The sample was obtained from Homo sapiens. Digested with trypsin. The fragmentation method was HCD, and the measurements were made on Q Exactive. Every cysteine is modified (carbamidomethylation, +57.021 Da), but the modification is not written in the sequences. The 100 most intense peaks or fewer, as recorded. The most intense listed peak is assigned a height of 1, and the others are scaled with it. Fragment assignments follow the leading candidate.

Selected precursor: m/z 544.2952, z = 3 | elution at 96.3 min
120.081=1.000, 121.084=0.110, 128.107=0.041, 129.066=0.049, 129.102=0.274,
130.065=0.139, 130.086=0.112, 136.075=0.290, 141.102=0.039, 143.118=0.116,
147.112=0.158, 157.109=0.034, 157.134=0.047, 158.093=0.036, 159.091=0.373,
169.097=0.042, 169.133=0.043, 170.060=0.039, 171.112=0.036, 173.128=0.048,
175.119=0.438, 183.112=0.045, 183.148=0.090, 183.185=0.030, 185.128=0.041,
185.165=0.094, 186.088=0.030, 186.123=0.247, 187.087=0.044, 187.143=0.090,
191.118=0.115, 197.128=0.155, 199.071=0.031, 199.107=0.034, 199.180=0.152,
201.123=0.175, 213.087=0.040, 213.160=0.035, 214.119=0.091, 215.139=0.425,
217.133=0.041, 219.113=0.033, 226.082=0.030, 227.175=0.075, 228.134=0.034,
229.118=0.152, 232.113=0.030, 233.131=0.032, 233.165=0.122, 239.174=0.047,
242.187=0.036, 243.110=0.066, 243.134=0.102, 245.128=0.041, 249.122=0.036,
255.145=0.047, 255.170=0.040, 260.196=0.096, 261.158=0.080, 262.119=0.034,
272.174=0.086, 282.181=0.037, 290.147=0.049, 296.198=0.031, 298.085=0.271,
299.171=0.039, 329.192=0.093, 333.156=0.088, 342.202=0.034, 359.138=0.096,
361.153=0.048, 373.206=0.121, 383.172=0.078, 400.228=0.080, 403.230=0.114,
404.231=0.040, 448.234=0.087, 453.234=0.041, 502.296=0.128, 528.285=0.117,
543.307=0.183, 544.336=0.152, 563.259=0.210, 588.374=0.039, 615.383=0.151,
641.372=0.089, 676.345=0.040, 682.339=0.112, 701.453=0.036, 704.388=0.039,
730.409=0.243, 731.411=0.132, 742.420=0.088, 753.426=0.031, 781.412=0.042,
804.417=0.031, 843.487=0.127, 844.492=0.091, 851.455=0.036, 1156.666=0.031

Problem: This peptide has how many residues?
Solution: Its length is 15 residues.

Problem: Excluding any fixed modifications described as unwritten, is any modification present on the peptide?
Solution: No, none to report.

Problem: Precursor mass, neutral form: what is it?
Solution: 1629.864 Da [(m/z − 1.00728) × 3].

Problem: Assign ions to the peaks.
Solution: 120.08 imm(F), 121.08 imm(F) 13C, 157.11 y1-H2O, 158.09 y1-NH3, 159.09 imm(W), 175.12 y1, 191.12 a2, 219.11 b2, 255.15 y2-NH3, 272.17 y2, 329.19 y3, 333.16 b3, 400.23 y4, 528.29 y5, 641.37 y6, 742.42 y7

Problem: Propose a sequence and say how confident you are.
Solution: AFNVISAWTLQAGPR
Posterior probability: 0.99
Also possible: none close

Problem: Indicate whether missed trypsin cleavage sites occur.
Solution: Missed cleavages: none.

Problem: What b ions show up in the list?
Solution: b2 and b3.

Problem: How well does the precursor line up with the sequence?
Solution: Expected m/z 544.2949; deviation +0.6 ppm.

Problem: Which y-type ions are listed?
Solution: y1, y2, y3, y4, y5, y6 and y7.